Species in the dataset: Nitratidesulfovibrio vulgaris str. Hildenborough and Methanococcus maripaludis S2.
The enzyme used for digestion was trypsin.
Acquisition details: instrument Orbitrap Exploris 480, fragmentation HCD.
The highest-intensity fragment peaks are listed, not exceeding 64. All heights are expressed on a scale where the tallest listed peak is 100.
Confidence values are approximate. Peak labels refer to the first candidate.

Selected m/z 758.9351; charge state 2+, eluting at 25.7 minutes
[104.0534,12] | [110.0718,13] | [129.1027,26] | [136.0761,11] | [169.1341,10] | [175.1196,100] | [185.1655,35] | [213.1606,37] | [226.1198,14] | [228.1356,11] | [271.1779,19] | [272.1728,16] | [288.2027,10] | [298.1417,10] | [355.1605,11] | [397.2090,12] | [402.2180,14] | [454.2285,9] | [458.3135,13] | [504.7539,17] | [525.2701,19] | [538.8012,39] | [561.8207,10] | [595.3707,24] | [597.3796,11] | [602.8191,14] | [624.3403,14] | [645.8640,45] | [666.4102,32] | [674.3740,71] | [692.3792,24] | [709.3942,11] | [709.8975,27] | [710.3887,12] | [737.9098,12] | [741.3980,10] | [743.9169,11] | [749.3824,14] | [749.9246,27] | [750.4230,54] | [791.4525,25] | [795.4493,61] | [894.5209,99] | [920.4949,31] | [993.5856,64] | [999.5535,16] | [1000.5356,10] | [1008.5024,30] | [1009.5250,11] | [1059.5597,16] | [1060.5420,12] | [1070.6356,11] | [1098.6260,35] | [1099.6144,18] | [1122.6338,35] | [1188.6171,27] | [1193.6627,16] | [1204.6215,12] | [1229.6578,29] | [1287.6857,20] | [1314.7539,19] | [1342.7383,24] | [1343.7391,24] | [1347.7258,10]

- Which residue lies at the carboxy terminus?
  The residue is arginine (R).

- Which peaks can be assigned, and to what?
    175.12 y1
  894.52 b8-H2O
  674.37 y6-H2O
  750.42 precursor-NH3²⁺
  538.80 y9²⁺
  213.16 b2
  185.17 a2
  1098.63 b10
  920.49 y8
  1229.66 b11
  1188.62 y10-NH3
  749.92 precursor-H2O²⁺
  791.45 y7
  692.38 y6
  1342.74 b12
  1287.69 y11-NH3
  271.18 y2-NH3
  1314.75 a12
  999.55 b9
  1059.56 y9-NH3
  402.22 y3-NH3
  104.05 imm(M)
  709.39 y12²⁺
  597.38 b5
  288.20 y2

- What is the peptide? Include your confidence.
  VLVEREVSSVMIR
Probability: 0.99
Other candidates: none in contention
Probable co-eluting peptide: VAGPAEVVEAHALVR (2+), giving b3 228.14, y4 458.31, b6 525.27, y5 595.37, b7 624.34, y6 666.41, y7 795.45, y9 993.59, b11 1060.54, y10 1122.63, y11 1193.66, b14 1343.74